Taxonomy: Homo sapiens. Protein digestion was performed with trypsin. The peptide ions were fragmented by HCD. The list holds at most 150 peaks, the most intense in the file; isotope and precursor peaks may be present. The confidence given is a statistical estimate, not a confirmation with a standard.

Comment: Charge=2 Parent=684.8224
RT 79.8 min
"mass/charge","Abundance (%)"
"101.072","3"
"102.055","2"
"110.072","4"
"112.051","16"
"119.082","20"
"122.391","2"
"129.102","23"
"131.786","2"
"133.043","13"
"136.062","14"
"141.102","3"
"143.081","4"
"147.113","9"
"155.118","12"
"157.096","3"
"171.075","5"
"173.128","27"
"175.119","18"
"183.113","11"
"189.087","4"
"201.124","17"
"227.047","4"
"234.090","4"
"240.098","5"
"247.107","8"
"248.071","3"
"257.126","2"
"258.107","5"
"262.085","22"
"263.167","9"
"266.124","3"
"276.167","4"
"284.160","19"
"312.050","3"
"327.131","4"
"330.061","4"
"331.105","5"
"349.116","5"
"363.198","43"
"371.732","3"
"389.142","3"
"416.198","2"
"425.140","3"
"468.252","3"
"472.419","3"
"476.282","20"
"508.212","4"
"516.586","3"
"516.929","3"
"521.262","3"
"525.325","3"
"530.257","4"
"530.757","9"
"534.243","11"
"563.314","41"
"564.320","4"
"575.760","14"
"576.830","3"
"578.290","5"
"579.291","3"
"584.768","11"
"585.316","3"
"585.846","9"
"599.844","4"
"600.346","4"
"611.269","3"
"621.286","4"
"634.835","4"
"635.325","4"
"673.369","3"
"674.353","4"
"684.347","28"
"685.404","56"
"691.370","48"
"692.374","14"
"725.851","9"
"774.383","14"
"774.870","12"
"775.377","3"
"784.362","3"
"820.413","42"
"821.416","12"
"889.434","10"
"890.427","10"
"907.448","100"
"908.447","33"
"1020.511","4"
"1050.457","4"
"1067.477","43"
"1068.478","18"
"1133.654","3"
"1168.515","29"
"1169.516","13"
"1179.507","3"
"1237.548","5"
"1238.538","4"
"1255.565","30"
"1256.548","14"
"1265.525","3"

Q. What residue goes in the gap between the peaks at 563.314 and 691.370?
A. For a gap of 128.056, the match is glutamine (Q), with residue mass 128.059.

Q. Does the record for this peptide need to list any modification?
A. Reportable modification: yes; carbamidomethylation on C4.

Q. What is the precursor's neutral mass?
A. A neutral mass of 1367.630 Da follows from (m/z − 1.00728) × 2.

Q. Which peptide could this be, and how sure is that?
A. ISTC[Carbamidomethyl]SEQSLSTR, probability 0.99

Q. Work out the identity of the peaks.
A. Imm-Q 101.072, Imm-E 102.055, Imm-C(cam) 133.043, int. ST-H2O 171.075, a2 173.128, y1 175.119, b2-H2O 183.113, int. ST 189.087, b2 201.124, int. TC[Carbamidomethyl]-CO 234.090, int. EQ-H2O 240.098, int. C[Carbamidomethyl]S 248.071, int. EQ 258.107, int. TC[Carbamidomethyl] 262.085, y2 276.167, b3-H2O 284.160, int. STC[Carbamidomethyl]-H2O 331.105, int. STC[Carbamidomethyl] 349.116, y3 363.198, y4 476.282, y9++ 534.243, y5 563.314, y5 M+1 564.320, y10-H2O++ 575.760, y10++ 584.768, y6-H2O 673.369, y6-NH3 674.353, y6 691.370, y6 M+1 692.374, y7 820.413, y7 M+1 821.416, y8-H2O 889.434, y8-NH3 890.427, y8 907.448, y8 M+1 908.447, y9-NH3 1050.457, y9 1067.477, y9 M+1 1068.478, y10 1168.515, y10 M+1 1169.516, y11-H2O 1237.548, y11 1255.565

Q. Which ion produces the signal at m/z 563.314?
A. The peak at m/z 563.314 is the ion y5, which here means the last 5 residues (SLSTR), charge 1+.